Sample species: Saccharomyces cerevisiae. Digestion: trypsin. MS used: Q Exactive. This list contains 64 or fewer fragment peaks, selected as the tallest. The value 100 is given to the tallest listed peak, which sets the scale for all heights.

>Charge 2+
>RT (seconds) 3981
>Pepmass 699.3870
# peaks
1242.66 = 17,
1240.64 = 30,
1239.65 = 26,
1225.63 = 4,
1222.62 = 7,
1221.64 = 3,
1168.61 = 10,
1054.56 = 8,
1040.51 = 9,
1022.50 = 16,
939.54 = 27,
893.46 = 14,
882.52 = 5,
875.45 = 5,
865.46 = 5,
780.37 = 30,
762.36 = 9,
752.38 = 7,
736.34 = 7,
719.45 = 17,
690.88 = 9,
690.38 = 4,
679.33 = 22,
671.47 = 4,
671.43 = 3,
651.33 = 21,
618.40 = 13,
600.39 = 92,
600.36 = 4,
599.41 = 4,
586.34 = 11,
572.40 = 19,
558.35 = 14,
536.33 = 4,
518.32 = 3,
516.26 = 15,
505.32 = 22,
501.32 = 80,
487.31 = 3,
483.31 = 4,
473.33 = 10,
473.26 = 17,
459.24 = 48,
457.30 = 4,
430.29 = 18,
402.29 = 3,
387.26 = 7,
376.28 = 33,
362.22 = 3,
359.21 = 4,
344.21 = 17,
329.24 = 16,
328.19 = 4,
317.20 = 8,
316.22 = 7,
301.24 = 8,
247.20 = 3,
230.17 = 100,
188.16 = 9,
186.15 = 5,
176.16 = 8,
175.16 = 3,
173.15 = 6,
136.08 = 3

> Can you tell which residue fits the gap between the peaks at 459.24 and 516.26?
Gap of 57.02 observed, consistent with residue mass 57.02 for glycine (G).

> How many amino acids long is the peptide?
Length: 8 residues.

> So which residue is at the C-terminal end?
K, that is, lysine.

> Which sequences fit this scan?
(tmt)-NDGYTIEK(tmt), secure, 99%

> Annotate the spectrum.
136.08 [Y immonium] | 230.17 [whole tag] | 316.22 [a1] | 344.21 [b1] | 376.28 [y1] | 459.24 [b2] | 487.31 [y2-18] | 505.32 [y2] | 516.26 [b3] | 600.39 [y3-18] | 618.40 [y3] | 651.33 [a4] | 679.33 [b4] | 690.38 [parent-18^2+] | 690.88 [parent-17^2+] | 719.45 [y4] | 752.38 [a5] | 762.36 [b5-18] | 780.37 [b5] | 865.46 [a6] | 875.45 [b6-18] | 882.52 [y5] | 893.46 [b6] | 939.54 [y6] | 1022.50 [b7] | 1054.56 [y7]

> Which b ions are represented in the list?
b1, b2, b3, b4, b5, b6 and b7.

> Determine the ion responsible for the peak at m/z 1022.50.
The signal at m/z 1022.50 is annotated b7: the first 7 residues (NDGYTIE), charge 1+.

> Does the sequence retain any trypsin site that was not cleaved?
Zero.

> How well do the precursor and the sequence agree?
The theoretical m/z is 699.3875, which gives an error of -0.7 ppm.